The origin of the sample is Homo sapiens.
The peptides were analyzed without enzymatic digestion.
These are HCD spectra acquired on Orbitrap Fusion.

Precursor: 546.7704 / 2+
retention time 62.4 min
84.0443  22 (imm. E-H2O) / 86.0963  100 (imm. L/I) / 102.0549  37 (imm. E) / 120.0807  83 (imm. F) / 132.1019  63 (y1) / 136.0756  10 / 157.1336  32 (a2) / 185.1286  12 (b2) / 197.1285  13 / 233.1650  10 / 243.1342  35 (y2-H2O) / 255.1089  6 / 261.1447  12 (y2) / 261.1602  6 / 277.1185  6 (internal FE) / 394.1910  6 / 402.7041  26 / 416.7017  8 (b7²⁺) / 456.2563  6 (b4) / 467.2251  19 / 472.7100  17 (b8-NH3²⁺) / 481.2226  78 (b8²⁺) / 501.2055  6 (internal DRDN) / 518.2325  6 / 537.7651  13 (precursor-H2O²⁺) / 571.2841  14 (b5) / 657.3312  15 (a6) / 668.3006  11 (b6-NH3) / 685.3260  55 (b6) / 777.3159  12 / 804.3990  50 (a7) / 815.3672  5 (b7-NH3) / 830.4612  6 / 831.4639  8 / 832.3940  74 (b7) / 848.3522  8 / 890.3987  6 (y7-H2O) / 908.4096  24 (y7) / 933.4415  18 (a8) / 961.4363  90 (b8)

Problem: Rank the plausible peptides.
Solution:
#1 ALDRDNFEL | 99%

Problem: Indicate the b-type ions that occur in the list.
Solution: b2, b4, b5, b6, b7 and b8.

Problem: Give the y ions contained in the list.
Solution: y1, y2 and y7.

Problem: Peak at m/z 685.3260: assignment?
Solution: The ion observed at m/z 685.3260 is b6. It represents the first 6 residues (ALDRDN), charge 1+.

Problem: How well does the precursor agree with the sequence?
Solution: From the calculated m/z, 546.7696, an error of +1.4 ppm follows.